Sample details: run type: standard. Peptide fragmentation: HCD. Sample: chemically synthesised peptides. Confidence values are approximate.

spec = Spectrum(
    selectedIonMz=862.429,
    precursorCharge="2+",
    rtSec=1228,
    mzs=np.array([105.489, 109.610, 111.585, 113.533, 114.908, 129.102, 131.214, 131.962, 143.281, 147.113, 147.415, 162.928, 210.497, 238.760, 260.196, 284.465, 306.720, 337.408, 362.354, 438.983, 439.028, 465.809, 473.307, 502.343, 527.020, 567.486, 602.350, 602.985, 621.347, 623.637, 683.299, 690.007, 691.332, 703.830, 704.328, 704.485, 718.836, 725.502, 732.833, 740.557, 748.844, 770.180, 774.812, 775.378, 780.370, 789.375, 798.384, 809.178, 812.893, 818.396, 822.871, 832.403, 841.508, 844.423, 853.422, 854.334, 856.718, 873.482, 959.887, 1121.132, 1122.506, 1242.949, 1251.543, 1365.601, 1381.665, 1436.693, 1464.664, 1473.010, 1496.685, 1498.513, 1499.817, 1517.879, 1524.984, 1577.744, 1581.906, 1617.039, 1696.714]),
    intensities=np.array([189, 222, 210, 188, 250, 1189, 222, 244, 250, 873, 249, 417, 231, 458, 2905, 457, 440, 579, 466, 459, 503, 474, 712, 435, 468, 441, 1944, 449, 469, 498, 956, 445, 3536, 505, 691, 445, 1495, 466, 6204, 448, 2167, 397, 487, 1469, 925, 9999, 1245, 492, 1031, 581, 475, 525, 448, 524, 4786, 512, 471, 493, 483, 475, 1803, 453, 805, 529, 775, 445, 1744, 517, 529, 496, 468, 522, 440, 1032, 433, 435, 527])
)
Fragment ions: y1 +K (147.113), y2 +L (260.196), y4 +NV (473.307), y5 +E (602.350), y7 +RD (873.482), y11 (1381.665), y11^2 (691.332), y12 +D (1496.685), y12^2 (748.844), y13^2 +K (812.893), b9 (1122.506), b10 +E (1251.543), b11 +N (1365.601), b11^2 (683.299), b12 +V (1464.664), b12^2 (732.833), b13 +L (1577.744), b13^2 (789.375), y1-H2O (129.102), b6-H2O (704.328), b13-H2O^2 (780.370), parent-H2O^2 (853.422)
Top hit: VKDEYSERDENVLK
Reliability: firm, 99%
PTMs: none
Elemental formula: C73H118N20O28
Calculated monoisotopic mass: 1722.8424 Da
Precursor neutral mass: 1722.843 Da
Order taken from the database: E4-E7, R8-D9